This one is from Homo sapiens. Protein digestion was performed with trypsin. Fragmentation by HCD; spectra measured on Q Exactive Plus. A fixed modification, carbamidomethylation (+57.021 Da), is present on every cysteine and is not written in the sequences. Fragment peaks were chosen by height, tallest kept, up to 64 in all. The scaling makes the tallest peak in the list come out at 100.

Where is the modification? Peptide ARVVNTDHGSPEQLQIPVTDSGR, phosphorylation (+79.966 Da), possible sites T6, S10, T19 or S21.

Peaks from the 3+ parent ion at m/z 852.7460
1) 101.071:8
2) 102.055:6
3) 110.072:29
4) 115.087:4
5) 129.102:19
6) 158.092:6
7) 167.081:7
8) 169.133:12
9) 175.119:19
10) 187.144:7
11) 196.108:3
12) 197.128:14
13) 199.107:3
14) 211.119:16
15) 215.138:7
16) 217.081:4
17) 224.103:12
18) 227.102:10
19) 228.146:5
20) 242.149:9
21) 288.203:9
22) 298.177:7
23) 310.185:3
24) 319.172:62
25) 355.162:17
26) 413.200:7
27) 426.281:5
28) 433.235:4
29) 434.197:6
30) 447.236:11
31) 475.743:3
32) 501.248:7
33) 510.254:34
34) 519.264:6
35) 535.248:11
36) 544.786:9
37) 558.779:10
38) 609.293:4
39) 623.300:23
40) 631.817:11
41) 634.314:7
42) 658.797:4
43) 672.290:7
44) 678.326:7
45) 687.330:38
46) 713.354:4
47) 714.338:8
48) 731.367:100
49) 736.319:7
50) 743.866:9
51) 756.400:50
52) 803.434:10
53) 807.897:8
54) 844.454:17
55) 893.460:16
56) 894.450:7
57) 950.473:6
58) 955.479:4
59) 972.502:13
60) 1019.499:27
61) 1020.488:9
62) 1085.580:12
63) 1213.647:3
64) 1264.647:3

The evidence from b8(2+) at 447.236, b7 at 756.400 and b8 at 893.460 fits S10 and not T6. What is seen for y7 at 731.367, y8 at 844.454 and y9 at 972.502 fits S10 and does not fit T19. It is S10, and not S21, that fits y3 at 319.172, y7 at 731.367 and y8 at 844.454. The modified residue is S10: ARVVNTDHGS(+79.97)PEQLQIPVTDSGR.

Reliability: 99%
Fragment ions: [(101.071, "imm(Q)"), (102.055, "imm(E)"), (110.072, "imm(H)"), (158.092, "y1-17"), (169.133, "int(PV-28)"), (175.119, "y1"), (197.128, "int(PV)"), (199.107, "int(PE-28)"), (211.119, "b2-17"), (217.081, "int(TD)"), (227.102, "int(PE)"), (228.146, "b2"), (242.149, "int(QL)"), (298.177, "int(PVT)"), (310.185, "b3-17"), (319.172, "y3"), (355.162, "int(PEQ)"), (413.200, "int(PVTD)"), (426.281, "b4"), (434.197, "y4"), (447.236, "b8(2+)"), (475.743, "b9(2+)"), (510.254, "b10-98(2+)"), (535.248, "y5"), (558.779, "b11-98(2+)"), (623.300, "b12-98(2+)"), (634.314, "y6"), (672.290, "b12(2+)"), (687.330, "b13-98(2+)"), (713.354, "y7-18"), (714.338, "y7-17"), (731.367, "y7"), (736.319, "b13(2+)"), (743.866, "b14-98(2+)"), (756.400, "b7"), (807.897, "b15-98(2+)"), (844.454, "y8"), (893.460, "b8"), (950.473, "b9"), (955.479, "y9-17"), (972.502, "y9"), (1019.499, "b10-98"), (1085.580, "y10"), (1213.647, "y11")]